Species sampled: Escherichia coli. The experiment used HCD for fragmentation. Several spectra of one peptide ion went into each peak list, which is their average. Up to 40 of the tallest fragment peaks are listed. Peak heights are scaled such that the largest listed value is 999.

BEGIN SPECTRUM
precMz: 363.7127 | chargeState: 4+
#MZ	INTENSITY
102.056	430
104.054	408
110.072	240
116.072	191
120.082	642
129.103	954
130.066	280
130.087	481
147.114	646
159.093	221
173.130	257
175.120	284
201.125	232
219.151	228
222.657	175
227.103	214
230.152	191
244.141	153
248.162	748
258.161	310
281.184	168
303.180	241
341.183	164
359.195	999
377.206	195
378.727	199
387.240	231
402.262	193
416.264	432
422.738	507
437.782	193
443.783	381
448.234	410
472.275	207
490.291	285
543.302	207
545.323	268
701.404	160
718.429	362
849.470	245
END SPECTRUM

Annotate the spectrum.
Imm-E 102.056, Imm-M 104.054, y2-NH3^2 116.072, Imm-F 120.082, y1-H2O 129.103, y1-NH3 130.087, y1 147.114, a2 173.130, b2 201.125, y2-H2O 230.152, y2 248.162, y3-H2O 359.195, y3 377.206, b7^2 416.264, y4-H2O 472.275, y4 490.291, b6-NH3 701.404, b6 718.429

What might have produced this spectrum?
ISKKFNLMLETK - 99%

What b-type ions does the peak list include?
b2, b6 and b7.